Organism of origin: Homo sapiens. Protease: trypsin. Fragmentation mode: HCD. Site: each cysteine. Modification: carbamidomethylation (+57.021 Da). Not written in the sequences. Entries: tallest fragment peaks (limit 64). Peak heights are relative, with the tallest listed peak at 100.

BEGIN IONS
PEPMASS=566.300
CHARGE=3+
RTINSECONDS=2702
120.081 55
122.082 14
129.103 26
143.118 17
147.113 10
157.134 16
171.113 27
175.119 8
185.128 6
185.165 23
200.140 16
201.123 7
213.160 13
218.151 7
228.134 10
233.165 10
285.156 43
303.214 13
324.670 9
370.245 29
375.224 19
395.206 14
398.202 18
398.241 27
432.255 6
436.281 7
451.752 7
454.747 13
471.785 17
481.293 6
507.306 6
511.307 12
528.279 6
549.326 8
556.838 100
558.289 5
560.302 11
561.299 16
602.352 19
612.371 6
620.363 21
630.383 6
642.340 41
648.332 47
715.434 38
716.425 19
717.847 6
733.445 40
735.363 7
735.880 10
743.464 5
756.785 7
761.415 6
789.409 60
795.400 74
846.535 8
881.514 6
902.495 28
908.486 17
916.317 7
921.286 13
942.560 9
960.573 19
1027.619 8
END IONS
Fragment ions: y1 (175.119), y2 (303.214), y3 (432.255), y4 (561.299), y5 (648.332), y5 2+ (324.670), y6 (795.400), y6 2+ (398.202), y7 (908.486), y7 2+ (454.747), y8 2+ (528.279), b6 (642.340), b7 (789.409), b7 2+ (395.206), b8 (902.495), b8 2+ (451.752), a7 (761.415), p-H2O 3+ (560.302), F immonium (120.081)
Peptide candidates: {"RPVSAMFIFSEEKR": "near certain"}
Calculated monoisotopic mass: 1695.8767 Da
Bonds covered: 8 of 13
Protein match: Nucleolar transcription factor 1 (UBTF, P17480)
Neutral mass: 1695.878 Da
Order taken from the database: R1-M6